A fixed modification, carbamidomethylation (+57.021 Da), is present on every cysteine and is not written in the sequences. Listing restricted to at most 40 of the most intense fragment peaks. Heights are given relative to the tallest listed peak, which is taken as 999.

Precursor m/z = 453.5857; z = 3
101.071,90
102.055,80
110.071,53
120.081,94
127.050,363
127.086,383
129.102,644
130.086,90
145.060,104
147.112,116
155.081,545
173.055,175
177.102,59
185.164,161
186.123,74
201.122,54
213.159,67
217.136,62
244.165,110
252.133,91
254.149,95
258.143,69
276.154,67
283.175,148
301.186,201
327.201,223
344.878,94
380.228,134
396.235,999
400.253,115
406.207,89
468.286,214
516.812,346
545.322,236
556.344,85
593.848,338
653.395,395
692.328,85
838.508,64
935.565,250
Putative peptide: GDPGPPGKPGVVGPK (0.99)
Theoretical neutral mass: 1357.7354 Da; Precursor mass error: -0.1 ppm; Share of listed intensity explained: 69%; Backbone bonds with an ion: 11 of 14; Source protein: Bm9031 (Bm9031, A0A0J9XP86); Location: 32-46; Organism: Brugia malayi; Measured neutral mass: 1357.735 Da; Residues whose order the peaks leave open: G1-D2, G7-K8, G10-V11
Identified fragments:
  147.11 y1
  244.17 y2
  301.19 y3
  400.25 y4
  556.34 y6
  653.40 y7
  327.20 y7 2+
  838.51 y9
  935.57 y10
  468.29 y10 2+
  516.81 y11 2+
  545.32 y12 2+
  593.85 y13 2+
  396.24 y13 3+
  173.06 b2
  129.10 y1-H2O
  130.09 y1-NH3
  283.18 y3-H2O
  145.06 a2
  252.13 int. PGP
  254.15 int. PGV
  380.23 int. PPGK
  406.21 int. PGPPG

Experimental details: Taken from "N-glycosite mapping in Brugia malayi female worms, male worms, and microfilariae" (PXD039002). Sample organism: Brugia malayi. Conditions of this sample: material: whole worms; time: adult male; treatment: PNGase F deglycosylation in 18O water; extract: total tryptic peptides (no enrichment). The peptides come from proteins digested with trypsin. The experiment used Q Exactive as its mass spectrometer.